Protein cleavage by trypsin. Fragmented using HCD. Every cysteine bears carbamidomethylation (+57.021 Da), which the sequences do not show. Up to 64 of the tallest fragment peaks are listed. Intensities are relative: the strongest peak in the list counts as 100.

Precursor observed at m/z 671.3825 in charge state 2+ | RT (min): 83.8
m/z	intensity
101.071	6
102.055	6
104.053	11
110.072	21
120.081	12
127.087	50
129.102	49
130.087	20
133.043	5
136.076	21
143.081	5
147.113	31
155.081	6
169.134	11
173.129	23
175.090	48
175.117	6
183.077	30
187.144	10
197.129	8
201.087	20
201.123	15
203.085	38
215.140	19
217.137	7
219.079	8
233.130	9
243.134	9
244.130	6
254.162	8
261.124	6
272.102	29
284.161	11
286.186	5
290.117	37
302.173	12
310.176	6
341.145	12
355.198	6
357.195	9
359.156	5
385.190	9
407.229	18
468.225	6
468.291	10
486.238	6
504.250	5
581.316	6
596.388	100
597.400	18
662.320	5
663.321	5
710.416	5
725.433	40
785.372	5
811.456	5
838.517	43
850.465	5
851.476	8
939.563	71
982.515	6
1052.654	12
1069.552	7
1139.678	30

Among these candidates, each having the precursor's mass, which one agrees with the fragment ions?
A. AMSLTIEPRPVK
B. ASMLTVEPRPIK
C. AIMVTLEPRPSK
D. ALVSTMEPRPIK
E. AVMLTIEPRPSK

A = AMSLTIEPRPVK. Counting the matched b and y ions gives 10 for A, 6 for B, 2 for C, 1 for D and 2 for E.

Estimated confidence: almost certain, 99%
Marked peaks:
ion	m/z
immonium E	102.06
immonium M	104.05
y1-H2O	129.10
y1-NH3	130.09
y1	147.11
int. PV-CO	169.13
int. SL-CO	173.13
a2	175.09
int. LT-CO	187.14
int. PV	197.13
int. SL	201.12
b2	203.09
int. LT	215.14
int. MS	219.08
int. IE	243.13
int. PR	254.16
int. SLT-H2O	284.16
b3	290.12
int. SLT	302.17
b4-H2O	385.19
b5-H2O	486.24
b5	504.25
y5	596.39
y6	725.43
y7	838.52
y8	939.56
y9	1052.65
y10	1139.68